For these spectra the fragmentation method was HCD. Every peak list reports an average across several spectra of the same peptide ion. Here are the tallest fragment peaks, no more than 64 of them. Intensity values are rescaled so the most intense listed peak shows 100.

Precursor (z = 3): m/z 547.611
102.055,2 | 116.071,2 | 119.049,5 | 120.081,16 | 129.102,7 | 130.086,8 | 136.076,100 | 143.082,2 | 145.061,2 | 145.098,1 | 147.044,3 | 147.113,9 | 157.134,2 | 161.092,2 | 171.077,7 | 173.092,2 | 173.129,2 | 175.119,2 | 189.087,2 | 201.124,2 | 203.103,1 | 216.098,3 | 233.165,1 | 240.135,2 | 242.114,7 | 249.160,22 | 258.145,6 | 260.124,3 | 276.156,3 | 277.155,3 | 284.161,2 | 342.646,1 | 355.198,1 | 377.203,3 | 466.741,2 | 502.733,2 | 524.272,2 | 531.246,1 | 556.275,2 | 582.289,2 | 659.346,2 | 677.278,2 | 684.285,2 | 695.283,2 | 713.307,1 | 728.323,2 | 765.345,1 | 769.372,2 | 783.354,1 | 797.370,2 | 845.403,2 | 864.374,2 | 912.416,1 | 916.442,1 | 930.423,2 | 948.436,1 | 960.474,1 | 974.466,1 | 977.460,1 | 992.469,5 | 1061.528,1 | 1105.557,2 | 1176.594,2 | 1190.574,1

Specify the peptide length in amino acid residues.
Peptide length = 14 residues.

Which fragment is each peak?
immonium Y at 136.076, a2 at 249.160, immonium F at 120.081, y1 at 147.113, y1-NH3 at 130.086, internal STA-H2O at 242.114, y1-H2O at 129.102, internal ST-H2O at 171.077, y2-H2O at 258.145, y8 at 992.469, y3 at 377.203, b2 at 277.155, internal STA at 260.124, y2 at 276.156, y7 at 845.403, y9 at 1105.557, y10 at 1176.594, internal ST at 189.087, internal ST-CO at 161.092, immonium E at 102.055, y4 at 524.272, internal LS at 201.124, internal TA at 173.092, internal LS-CO at 173.129, internal TA-CO at 145.098, y8-H2O at 974.466

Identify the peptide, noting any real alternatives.
YLSTALFADLFTEK with a sodium ion in place of a proton (+21.982 Da) (unlocalised)
Probability correct: 0.99

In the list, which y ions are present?
y1, y2, y3, y4, y7, y8, y9 and y10.